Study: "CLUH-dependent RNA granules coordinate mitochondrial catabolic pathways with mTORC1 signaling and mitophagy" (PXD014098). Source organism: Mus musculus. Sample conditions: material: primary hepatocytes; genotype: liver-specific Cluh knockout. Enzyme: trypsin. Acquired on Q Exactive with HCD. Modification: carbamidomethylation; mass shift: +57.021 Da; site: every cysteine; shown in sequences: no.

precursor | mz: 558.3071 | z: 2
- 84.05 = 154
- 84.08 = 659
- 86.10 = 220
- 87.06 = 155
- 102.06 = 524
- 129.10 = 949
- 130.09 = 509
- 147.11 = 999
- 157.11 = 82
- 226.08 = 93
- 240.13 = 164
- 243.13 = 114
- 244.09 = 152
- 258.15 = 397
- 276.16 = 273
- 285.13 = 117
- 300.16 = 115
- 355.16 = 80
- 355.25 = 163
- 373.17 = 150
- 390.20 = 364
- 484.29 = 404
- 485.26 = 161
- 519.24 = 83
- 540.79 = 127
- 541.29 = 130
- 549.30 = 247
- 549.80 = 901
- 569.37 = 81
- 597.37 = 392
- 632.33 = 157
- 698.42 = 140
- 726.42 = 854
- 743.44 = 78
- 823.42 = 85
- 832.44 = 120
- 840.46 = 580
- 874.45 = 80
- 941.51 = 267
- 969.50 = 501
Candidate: RVVELENEK (confident)
PTMs: none
Monoisotopic mass: 1114.5982 Da
Explained intensity: 89%
Measured neutral mass: 1114.600 Da
Residues whose order the peaks leave open: R1-V3
Fragment annotation:
147.11  y1
129.10  y1-H2O
549.80  precursor-NH3 2+
726.42  b6
84.08  K-NH3 immonium
840.46  b7
102.06  E immonium
130.09  y1-NH3
969.50  b8
484.29  b4
258.15  y2-H2O
597.37  b5
390.20  y3
276.16  y2
941.51  a8
549.30  precursor-H2O 2+
86.10  L/I immonium
355.25  b3
485.26  b8 2+
632.33  y5
87.06  N immonium
84.05  E-H2O immonium
244.09  internal EN
373.17  y3-NH3
698.42  a6
243.13  internal EL
226.08  internal EN-H2O
519.24  y4